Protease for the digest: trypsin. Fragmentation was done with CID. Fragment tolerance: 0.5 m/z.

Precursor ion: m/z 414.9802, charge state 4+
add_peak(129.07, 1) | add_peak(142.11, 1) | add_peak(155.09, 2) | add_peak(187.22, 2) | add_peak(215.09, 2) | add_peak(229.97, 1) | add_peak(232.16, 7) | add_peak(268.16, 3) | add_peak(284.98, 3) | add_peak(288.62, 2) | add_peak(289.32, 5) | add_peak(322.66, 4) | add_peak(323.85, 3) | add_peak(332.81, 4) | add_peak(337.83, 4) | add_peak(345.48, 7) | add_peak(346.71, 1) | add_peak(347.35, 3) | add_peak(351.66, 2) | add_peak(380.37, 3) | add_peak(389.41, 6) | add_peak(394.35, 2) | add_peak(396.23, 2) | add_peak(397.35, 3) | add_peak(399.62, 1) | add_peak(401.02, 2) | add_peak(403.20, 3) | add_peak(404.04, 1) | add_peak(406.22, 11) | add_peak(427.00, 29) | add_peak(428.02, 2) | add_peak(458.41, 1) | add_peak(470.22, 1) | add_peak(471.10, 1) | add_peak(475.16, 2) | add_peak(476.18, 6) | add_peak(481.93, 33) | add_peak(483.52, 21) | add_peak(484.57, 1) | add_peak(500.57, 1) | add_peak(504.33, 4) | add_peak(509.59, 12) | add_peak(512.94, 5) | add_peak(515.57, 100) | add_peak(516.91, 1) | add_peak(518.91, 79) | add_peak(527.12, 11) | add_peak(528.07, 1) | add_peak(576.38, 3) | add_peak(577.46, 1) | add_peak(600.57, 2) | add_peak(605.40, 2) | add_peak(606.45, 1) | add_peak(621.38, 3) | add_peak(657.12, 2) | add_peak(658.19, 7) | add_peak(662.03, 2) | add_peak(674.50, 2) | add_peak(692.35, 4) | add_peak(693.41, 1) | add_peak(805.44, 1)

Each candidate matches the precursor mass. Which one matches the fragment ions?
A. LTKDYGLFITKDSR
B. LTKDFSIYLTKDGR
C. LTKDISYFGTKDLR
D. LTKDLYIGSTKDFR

Select B (LTKDFSIYLTKDGR). Totals of matched b and y ions: 16 for A, 27 for B, 14 for C and 9 for D.

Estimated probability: 0.99
Explained peaks: 232.16 is y2 +GR; 576.38 is y5 +TKD; 288.62 is y5(2+); 427.00 is y7(2+) +YL; 483.52 is y8(2+) +I; 527.12 is y9(2+) +S; 481.93 is y12(3+) +KDF; 515.57 is y13(3+) +T; 692.35 is b6; 403.20 is b7(2+) +I; 577.46 is y5 iso1; 693.41 is b6 iso1